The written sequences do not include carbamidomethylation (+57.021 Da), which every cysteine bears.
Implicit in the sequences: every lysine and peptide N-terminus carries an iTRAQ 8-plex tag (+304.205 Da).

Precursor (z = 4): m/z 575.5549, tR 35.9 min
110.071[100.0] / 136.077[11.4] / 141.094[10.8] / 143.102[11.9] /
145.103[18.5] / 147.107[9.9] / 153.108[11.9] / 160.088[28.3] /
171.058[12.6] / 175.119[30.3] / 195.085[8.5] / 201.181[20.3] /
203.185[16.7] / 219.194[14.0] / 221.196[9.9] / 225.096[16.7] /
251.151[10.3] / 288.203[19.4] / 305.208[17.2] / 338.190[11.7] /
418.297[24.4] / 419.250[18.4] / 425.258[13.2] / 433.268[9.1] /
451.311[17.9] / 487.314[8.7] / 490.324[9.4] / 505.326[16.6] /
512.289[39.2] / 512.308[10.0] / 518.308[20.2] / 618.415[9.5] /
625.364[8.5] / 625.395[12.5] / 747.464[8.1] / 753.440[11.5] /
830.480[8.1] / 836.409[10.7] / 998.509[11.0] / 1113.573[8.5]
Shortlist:
  ISIEM[Oxidation]HGTLEDQLSHLR [0.99]
Modified residues: oxidation on M5
Elemental formula: C91[13C]7H163N28[15N]O32S
Error: -1.7 ppm
Share of listed intensity explained: 46%
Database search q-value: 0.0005
Protein's organism: Mus musculus
Neutral mass: 2298.190 Da
Residues the ladder does not order: M5-D11, Q12-L13
Assigned peaks:
y1: 175.119
y2: 288.203
y3: 425.258
y4: 512.289
y6: 753.440
b1: 418.297
b2: 505.326
b3: 618.415
b4: 747.464
b2-H2O: 487.314
SH internal: 225.096
HL internal: 251.151
H immonium: 110.071

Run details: The sample was taken from Mus musculus. Recorded for this sample: material: cultured fibroblast cells; time: 24 h treatment; medium: DMEM with 10% fetal bovine serum; mixed in run: normal NIH-3T3 and Ras-transformed NIH-3T3 cells treated with vehicle (DMSO), geldanamycin, PU-H71 or pochoxime A. The digesting enzyme was trypsin. These spectra were measured on TripleTOF 5600.